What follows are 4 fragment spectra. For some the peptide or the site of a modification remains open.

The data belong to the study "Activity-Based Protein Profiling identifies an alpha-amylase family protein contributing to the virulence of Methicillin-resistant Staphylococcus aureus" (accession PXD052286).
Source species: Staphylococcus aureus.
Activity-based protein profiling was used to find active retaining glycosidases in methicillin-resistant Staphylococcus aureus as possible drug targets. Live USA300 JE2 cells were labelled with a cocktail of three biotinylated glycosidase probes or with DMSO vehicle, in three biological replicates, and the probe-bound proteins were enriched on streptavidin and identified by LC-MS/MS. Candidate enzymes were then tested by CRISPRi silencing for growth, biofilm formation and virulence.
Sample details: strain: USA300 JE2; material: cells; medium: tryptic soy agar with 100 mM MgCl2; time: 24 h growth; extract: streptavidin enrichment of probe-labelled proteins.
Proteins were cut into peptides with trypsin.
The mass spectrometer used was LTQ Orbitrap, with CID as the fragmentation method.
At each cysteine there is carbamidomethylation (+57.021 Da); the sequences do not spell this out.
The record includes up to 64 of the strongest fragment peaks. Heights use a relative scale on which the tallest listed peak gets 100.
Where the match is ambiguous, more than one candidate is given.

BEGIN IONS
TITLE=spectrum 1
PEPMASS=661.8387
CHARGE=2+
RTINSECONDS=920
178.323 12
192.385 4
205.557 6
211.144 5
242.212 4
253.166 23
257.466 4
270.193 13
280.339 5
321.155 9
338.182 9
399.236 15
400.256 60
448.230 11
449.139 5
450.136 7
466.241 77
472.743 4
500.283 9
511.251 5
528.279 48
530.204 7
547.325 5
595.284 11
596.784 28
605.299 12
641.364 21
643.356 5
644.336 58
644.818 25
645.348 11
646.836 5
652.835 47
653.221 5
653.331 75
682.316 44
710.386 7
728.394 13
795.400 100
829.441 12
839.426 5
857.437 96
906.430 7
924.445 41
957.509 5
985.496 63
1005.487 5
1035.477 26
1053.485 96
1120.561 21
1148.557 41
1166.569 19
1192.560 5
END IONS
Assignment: LREELSEQYR - 0.99
What each peak is:
253.166 → b2-NH3
270.193 → b2
321.155 → y2-NH3
338.182 → y2
399.236 → b3
448.230 → y3-H2O
466.241 → y3
500.283 → a4
511.251 → b4-NH3
528.279 → b4
595.284 → y4
596.784 → y9-NH3++
605.299 → y9++
641.364 → b5
652.835 → precursor-H2O++
653.331 → precursor-NH3++
682.316 → y5
710.386 → b6-H2O
728.394 → b6
795.400 → y6
829.441 → a7
839.426 → b7-H2O
857.437 → b7
906.430 → y7-H2O
924.445 → y7
985.496 → b8
1035.477 → y8-H2O
1053.485 → y8
1120.561 → a9
1148.557 → b9
1192.560 → y9-NH3

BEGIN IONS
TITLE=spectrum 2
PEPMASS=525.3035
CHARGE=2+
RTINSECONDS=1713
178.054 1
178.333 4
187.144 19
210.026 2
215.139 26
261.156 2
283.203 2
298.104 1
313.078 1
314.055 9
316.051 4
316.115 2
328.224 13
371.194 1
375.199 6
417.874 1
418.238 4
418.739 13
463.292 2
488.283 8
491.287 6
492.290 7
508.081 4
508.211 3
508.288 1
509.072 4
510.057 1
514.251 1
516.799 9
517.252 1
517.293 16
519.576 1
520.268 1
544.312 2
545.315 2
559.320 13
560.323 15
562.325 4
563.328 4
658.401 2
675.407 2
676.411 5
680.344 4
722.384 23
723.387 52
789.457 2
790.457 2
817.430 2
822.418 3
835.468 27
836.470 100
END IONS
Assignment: TLLYAINGGK - 0.99
What each peak is:
187.144 → a2
215.139 → b2
261.156 → y3
328.224 → b3
375.199 → y4
418.238 → y8++
463.292 → a4
488.283 → y5
491.287 → b4
544.312 → b5-H2O
559.320 → y6
562.325 → b5
675.407 → b6
722.384 → y7
789.457 → b7
835.468 → y8

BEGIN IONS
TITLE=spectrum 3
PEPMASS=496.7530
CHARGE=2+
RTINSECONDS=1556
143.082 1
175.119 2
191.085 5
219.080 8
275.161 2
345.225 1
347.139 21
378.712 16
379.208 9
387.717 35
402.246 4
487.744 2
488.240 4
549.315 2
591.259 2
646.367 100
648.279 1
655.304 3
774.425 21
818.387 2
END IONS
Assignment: SMQPFGGIR - 0.99
What each peak is:
175.119 → y1
191.085 → a2
219.080 → b2
275.161 → y5++
345.225 → y3
347.139 → b3
379.208 → y7-NH3++
387.717 → y7++
402.246 → y4
487.744 → precursor-H2O++
488.240 → precursor-NH3++
549.315 → y5
591.259 → b5
646.367 → y6
648.279 → b6
774.425 → y7
818.387 → b8

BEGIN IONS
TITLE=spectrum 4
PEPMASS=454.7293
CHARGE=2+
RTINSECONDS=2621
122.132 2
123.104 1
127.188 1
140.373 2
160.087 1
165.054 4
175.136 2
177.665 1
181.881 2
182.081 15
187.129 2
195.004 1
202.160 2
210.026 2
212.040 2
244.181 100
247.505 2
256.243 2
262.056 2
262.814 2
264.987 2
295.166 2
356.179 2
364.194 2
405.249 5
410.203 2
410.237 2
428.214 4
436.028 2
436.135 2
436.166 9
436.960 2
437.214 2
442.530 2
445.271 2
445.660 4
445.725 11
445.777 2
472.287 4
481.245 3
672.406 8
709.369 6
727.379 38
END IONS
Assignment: EAVQWLY - 0.75
What each peak is:
182.081 → y1
295.166 → y2
410.203 → b4-H2O
428.214 → b4
445.725 → precursor-H2O++
481.245 → y3
709.369 → b6-H2O
727.379 → b6